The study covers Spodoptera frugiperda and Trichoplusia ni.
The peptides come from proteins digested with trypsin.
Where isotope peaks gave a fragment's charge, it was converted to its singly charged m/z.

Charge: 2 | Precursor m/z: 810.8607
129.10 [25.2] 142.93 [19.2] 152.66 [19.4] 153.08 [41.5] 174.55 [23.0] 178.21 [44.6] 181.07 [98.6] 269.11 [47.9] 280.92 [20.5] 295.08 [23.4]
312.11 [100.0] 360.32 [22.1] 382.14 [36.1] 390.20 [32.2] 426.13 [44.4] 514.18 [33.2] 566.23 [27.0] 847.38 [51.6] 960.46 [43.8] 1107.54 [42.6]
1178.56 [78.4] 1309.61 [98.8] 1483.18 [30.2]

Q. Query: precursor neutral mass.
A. 1619.707 Da, where the mass equals 2 times (m/z − 1.00728).

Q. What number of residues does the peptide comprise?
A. The peptide has 13 residues.

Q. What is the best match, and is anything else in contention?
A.
#1 (carb)-HMMAFIEQEANEK - 0.85

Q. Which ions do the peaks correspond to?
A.
129.10,y1-H2O
153.08,a1
181.07,b1
312.11,b2
390.20,y3
514.18,b4
847.38,y7
960.46,y8
1107.54,y9
1178.56,y10
1309.61,y11

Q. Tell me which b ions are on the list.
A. b1, b2 and b4.

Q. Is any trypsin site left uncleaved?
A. There are none.

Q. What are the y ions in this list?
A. y3, y7, y8, y9, y10 and y11.